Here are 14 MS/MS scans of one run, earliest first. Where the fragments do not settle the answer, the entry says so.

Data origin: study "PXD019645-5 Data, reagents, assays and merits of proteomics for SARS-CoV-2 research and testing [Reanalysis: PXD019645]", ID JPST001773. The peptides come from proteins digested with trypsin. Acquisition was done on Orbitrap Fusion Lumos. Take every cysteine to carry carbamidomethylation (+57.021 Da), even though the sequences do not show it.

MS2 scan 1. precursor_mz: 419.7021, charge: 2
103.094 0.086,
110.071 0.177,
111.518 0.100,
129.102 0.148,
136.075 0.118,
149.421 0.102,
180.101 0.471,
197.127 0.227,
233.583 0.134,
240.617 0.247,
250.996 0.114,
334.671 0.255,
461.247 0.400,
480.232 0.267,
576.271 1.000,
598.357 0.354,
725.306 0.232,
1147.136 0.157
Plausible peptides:
1. LPYSDFP | uncertain
Identified fragments:
ion	m/z
y6	725.306
b4	461.247
b5	576.271
immonium Y	136.075

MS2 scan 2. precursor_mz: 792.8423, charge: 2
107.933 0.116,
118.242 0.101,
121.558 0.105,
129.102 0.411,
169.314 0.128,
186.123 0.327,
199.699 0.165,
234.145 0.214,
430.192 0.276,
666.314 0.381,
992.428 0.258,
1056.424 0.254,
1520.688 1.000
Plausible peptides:
1. GKEDVHCYSM(ox)QSK | probable
Identified fragments:
ion	m/z
y2	234.145
y8	1056.424
b2	186.123
b4	430.192
b6	666.314
y1-H2O	129.102
y8-CH4SO	992.428

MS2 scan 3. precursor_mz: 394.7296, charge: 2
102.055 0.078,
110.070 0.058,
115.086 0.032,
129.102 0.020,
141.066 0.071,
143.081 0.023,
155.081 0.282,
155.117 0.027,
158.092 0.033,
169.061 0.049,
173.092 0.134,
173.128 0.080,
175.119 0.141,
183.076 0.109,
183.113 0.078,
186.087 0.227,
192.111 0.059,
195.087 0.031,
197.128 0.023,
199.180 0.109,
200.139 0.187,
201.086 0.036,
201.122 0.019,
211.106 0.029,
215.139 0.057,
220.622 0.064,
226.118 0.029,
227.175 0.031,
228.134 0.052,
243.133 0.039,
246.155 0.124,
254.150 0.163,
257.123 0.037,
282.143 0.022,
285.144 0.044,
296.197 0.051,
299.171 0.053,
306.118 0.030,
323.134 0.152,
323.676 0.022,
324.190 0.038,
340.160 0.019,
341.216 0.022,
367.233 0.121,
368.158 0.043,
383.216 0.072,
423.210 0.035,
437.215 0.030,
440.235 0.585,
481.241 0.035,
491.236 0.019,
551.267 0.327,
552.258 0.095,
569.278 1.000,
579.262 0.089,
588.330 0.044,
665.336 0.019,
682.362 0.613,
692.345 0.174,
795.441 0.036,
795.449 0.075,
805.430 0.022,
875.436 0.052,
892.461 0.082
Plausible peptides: not identified

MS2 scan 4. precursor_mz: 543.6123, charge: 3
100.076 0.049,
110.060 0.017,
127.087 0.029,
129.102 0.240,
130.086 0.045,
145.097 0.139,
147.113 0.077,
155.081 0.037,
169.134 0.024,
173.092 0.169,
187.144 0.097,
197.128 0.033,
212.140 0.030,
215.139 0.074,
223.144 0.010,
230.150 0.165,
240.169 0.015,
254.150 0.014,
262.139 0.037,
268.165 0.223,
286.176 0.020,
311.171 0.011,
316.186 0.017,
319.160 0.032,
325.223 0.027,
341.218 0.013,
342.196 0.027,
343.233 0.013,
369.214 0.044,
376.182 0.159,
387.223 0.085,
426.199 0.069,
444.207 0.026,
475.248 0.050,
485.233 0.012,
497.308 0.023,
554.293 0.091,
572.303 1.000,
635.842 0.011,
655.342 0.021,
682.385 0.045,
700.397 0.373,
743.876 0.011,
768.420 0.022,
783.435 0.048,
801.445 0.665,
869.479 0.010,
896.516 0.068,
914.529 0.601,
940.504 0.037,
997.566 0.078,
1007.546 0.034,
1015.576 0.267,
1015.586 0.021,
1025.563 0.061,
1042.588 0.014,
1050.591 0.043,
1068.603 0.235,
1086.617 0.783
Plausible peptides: unknown

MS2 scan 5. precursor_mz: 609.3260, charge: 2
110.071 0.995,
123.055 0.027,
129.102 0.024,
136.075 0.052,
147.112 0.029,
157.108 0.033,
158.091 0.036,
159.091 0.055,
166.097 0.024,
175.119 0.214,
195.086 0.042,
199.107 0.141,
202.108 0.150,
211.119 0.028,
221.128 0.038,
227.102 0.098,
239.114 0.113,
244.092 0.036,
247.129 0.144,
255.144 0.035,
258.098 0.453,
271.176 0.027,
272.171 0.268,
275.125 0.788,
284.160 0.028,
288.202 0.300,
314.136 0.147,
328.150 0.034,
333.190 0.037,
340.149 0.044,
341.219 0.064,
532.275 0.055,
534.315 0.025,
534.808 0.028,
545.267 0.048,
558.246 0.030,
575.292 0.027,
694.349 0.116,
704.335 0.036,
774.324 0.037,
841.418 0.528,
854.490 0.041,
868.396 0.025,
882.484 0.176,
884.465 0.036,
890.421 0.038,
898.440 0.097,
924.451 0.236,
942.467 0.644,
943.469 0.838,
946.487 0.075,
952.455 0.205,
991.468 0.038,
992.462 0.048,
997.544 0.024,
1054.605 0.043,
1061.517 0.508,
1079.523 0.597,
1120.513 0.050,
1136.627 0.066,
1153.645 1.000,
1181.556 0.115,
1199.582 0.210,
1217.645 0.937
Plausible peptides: no reliable match

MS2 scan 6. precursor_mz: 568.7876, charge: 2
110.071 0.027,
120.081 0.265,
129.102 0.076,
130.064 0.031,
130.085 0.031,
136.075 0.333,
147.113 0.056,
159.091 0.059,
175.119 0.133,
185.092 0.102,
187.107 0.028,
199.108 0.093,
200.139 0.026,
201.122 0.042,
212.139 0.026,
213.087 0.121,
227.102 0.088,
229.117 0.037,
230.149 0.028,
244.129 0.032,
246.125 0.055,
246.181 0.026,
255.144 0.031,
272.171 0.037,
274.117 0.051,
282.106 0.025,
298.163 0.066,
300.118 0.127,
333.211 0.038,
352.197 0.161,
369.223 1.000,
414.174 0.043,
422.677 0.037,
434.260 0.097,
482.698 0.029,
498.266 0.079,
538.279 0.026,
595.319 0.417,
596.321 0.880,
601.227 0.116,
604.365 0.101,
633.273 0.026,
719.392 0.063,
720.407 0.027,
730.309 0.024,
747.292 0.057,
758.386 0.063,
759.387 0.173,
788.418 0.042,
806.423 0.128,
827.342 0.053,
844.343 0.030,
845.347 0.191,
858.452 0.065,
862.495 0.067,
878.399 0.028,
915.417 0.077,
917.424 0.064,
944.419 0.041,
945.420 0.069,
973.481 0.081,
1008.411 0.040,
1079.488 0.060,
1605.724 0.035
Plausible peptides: none found

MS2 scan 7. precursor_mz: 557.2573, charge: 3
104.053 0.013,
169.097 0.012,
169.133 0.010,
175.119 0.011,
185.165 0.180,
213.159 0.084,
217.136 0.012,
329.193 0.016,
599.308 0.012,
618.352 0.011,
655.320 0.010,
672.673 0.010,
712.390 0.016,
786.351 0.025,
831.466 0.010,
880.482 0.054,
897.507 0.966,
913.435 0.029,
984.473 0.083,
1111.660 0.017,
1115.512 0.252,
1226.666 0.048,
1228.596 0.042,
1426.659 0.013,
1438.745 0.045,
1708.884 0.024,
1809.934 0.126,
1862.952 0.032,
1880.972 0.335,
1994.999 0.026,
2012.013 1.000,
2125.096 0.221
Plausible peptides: unidentified

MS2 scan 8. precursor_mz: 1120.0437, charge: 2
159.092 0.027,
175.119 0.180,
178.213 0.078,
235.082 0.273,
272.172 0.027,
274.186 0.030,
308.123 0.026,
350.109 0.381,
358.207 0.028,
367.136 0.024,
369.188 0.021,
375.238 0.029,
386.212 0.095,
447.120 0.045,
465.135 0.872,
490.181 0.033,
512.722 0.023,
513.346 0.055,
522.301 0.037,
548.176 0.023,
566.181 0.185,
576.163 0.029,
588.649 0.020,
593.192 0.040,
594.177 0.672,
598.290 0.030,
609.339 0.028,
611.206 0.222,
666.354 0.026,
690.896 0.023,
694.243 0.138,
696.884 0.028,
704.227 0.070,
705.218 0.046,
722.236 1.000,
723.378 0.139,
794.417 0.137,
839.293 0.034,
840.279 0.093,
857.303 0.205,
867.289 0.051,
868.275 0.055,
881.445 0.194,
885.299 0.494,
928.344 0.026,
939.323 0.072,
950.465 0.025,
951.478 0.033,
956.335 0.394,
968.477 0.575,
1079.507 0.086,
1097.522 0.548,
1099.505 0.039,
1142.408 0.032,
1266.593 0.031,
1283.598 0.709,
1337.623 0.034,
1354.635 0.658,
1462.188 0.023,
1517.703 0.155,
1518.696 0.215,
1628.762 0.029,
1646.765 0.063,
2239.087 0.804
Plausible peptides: no confident match

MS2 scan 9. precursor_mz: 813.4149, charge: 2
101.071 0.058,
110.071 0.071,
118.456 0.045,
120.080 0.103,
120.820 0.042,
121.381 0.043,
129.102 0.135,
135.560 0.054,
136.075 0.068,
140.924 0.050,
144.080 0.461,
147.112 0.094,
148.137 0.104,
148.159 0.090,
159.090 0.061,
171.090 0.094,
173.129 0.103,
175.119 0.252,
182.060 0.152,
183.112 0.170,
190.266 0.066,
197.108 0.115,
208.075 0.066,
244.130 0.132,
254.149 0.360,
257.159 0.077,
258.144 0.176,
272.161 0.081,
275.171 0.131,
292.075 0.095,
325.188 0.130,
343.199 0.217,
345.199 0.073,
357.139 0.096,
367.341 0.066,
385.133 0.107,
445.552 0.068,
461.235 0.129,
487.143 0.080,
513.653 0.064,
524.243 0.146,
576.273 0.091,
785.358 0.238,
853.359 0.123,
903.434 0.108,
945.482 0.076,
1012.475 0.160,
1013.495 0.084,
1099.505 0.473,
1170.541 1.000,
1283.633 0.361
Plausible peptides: not identified

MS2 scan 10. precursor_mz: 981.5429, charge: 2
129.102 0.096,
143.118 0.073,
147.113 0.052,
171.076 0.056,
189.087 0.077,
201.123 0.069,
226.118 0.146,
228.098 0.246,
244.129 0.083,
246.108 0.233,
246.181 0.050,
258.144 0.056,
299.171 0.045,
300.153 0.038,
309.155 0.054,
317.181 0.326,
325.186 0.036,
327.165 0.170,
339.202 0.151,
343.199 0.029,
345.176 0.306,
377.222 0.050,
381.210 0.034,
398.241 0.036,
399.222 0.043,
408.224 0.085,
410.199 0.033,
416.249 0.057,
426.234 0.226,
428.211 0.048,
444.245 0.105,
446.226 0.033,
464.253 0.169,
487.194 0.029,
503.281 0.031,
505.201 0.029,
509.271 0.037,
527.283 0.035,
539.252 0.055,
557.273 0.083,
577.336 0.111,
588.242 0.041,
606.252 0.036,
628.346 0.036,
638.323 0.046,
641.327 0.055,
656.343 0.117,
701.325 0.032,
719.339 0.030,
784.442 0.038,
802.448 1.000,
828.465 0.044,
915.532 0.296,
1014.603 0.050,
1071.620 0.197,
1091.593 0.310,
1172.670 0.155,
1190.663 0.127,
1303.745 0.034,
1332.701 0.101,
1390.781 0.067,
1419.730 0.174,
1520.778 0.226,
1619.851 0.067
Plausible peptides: unidentified

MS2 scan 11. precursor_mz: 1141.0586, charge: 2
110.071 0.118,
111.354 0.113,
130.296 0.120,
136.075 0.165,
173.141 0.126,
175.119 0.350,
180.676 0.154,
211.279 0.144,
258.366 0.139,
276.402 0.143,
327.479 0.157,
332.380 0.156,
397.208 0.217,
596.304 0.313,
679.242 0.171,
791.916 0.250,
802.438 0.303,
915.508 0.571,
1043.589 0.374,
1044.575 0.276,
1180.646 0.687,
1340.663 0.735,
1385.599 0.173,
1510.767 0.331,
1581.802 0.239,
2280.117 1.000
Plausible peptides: unidentified

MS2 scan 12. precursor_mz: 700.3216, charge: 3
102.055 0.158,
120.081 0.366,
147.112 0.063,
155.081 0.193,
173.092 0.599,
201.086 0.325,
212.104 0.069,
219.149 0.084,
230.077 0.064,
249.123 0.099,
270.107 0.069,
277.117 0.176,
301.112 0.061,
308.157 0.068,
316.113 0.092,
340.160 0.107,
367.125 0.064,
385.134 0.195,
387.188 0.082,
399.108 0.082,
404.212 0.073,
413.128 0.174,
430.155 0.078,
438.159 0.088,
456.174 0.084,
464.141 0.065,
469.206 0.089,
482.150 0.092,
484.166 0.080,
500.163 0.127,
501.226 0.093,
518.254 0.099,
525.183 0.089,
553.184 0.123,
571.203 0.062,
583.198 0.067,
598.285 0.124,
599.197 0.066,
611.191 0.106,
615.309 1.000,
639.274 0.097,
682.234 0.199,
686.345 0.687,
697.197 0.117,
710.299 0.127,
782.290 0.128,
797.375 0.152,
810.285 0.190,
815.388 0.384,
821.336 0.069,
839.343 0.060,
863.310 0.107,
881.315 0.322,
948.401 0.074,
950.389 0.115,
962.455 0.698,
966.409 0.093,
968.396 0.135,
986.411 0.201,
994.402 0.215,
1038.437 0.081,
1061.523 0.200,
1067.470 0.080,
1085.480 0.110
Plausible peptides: no reliable match

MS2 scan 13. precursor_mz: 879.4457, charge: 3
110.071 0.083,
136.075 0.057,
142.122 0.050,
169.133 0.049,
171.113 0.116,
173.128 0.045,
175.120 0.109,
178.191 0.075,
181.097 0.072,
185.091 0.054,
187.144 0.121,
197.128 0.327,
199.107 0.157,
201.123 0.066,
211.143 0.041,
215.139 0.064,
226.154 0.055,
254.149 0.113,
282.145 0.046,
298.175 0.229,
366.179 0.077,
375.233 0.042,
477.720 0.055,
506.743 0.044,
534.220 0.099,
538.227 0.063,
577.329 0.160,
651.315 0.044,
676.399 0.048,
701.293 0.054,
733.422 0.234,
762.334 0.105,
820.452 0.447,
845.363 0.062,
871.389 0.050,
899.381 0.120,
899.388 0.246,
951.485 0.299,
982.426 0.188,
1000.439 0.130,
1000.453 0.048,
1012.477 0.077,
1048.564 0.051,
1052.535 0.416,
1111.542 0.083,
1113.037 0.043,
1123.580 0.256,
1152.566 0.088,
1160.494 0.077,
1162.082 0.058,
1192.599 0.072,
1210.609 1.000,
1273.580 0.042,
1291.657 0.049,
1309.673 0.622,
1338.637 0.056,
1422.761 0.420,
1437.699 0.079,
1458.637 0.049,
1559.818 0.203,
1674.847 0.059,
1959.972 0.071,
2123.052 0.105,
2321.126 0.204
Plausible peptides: not identified

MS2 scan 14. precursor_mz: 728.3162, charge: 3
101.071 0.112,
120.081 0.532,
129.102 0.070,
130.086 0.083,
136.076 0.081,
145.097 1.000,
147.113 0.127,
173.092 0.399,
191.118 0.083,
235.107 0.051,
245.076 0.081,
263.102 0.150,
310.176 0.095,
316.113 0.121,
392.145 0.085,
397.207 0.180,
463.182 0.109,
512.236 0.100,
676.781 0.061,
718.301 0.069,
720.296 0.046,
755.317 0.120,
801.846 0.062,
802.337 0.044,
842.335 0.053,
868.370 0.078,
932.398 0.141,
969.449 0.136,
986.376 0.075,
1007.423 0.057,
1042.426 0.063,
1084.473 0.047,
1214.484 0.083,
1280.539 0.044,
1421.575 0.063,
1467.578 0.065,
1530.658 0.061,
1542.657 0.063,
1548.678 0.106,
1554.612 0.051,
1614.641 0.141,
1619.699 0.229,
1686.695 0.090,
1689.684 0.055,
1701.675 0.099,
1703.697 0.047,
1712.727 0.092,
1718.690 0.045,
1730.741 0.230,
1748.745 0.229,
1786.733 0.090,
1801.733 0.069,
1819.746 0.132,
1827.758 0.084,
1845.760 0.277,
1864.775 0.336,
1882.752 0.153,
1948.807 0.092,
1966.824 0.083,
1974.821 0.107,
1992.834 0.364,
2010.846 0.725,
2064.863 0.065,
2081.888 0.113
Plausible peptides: not identified